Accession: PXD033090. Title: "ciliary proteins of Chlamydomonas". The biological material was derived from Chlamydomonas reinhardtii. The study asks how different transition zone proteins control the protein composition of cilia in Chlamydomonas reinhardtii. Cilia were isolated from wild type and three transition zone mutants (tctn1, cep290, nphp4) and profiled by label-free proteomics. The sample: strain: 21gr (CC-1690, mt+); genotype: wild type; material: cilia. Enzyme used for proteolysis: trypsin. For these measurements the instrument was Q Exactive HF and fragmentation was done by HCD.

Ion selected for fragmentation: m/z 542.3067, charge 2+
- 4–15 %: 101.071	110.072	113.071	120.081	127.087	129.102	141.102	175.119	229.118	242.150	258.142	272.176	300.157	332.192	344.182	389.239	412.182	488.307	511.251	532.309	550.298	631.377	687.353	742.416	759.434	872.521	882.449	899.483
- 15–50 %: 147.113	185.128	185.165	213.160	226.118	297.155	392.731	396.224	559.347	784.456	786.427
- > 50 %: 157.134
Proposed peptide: ALDPQAVLEK
Confidence: confident, 99%
Calculated monoisotopic mass: 1082.5972 Da | Source protein: Putative copper chaperone (Atx1, Q9FYV4) | Location: 48-57 | Order not shown by the fragments: A1-L2, P4-Q5, L8-E9
Peaks accounted for: {"101.071": "imm Q", "129.102": "y1-H2O", "147.113": "y1", "157.134": "a2", "185.128": "b2", "226.118": "int. PQ", "229.118": "int. LD", "258.142": "y2-H2O", "297.155": "int. PQA", "300.157": "b3", "389.239": "y3", "392.731": "y7²⁺", "396.224": "int. PQAV", "412.182": "int. DPQA", "488.307": "y4", "559.347": "y5", "784.456": "y7", "882.449": "y8-NH3", "899.483": "y8"}
Probable second peptide in the scan: LVIQVTVGQK (2+), giving b2 213.160, y3 332.192, y5 532.309, y6 631.377, y7 759.434, y8 872.521